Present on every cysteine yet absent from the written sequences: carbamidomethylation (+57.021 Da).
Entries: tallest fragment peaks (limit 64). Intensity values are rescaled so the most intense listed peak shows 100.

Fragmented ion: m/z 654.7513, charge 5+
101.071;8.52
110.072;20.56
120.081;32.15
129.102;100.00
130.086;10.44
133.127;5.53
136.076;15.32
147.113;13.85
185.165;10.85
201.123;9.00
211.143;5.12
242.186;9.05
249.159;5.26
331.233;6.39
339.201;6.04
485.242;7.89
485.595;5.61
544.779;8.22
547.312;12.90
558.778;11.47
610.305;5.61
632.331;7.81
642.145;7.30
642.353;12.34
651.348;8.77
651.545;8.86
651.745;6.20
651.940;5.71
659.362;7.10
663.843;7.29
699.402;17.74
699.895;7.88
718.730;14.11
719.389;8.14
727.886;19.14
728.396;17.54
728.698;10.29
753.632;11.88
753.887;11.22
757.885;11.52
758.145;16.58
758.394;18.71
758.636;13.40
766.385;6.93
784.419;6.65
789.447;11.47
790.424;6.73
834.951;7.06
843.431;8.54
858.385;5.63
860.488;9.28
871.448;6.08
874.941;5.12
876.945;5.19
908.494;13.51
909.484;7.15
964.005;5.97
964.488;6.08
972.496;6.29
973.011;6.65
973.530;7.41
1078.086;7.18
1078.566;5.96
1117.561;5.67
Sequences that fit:
1. LKEVQM[Oxidation]HSFPLQFTLHCALLANKTDLAK (very strong, 99%)
Molecular formula: C147H237N39O41S2
Calculated mass: 3268.7101 Da
Explained intensity: 58%
Species: Homo sapiens
Neutral mass: 3268.720 Da
Ions assigned: 101.071 imm. Q | 110.072 imm. H | 120.081 imm. F | 129.102 y1-H2O | 130.086 y1-NH3 | 147.113 y1 | 201.123 y2-NH3 | 242.186 b2 | 331.233 y3 | 339.201 int. PLQ | 485.242 b8²⁺ | 485.595 b12³⁺ | 547.312 y5 | 558.778 b9²⁺ | 651.348 precursor-NH3⁵⁺ | 651.545 precursor-NH3⁵⁺ M+1 | 651.745 precursor-NH3⁵⁺ M+2 | 651.940 precursor-NH3⁵⁺ M+3 | 659.362 y12²⁺ | 663.843 b11²⁺ | 718.730 y19³⁺ | 719.389 y13-NH3²⁺ | 727.886 b12²⁺ | 728.698 b18³⁺ | 766.385 b19³⁺ | 789.447 y7 | 834.951 y15²⁺ | 843.431 b14-NH3²⁺ | 860.488 y8 | 908.494 b15²⁺ | 964.005 y17-NH3²⁺

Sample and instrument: Sample organism: Homo sapiens. Experimental condition: extract: diGly (K-epsilon-GG) ubiquitin remnant enrichment; method: triplex SILAC (light/medium/heavy), basic reversed-phase fractionation, Q Exactive; silac mix: light DMSO, medium lenalidomide 1 uM, heavy lenalidomide 10 uM; fraction: 3. Cleaved with trypsin. Fragmented using HCD.